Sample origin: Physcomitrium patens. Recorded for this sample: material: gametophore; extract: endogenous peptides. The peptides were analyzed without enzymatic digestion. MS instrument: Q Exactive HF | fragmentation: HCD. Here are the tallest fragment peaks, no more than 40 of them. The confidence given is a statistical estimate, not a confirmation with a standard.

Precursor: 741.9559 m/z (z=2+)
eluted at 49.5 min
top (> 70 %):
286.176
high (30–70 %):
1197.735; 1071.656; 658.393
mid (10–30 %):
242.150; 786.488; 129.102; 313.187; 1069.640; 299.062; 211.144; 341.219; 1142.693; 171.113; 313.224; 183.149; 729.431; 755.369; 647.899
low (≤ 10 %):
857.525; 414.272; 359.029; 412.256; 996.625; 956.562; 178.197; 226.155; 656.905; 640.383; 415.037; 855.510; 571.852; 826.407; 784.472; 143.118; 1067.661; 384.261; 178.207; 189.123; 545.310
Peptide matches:
  VAAVAPKFATLKPLG	99%
Mods: none
Formula: C71H119N17O17
Theoretical neutral mass: 1481.8970 Da
Precursor error: +0.2 ppm
Bond coverage: 10 of 14
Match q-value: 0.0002
From protein: 20 kDa chaperonin, chloroplastic (LOC112272813, A0A2K1IX56)
Protein's organism: Physcomitrium patens
Observed mass: 1481.897 Da
Peaks accounted for: {"y2": 189.123, "y3": 286.176, "y4": 414.272, "y10": 1071.656, "y11": 1142.693, "y11++": 571.852, "y13++": 656.905, "b2": 171.113, "b3": 242.150, "b4": 341.219, "b5": 412.256, "b8": 784.472, "b9": 855.510, "b10": 956.562, "b11": 1069.640, "b12": 1197.735, "b13++": 647.899, "a2": 143.118, "a4": 313.224, "a5": 384.261, "internal PL-CO": 183.149, "internal PL": 211.144, "internal PK": 226.155, "internal AAVA": 313.187, "internal PKFAT": 545.310, "internal PKFATL": 658.393}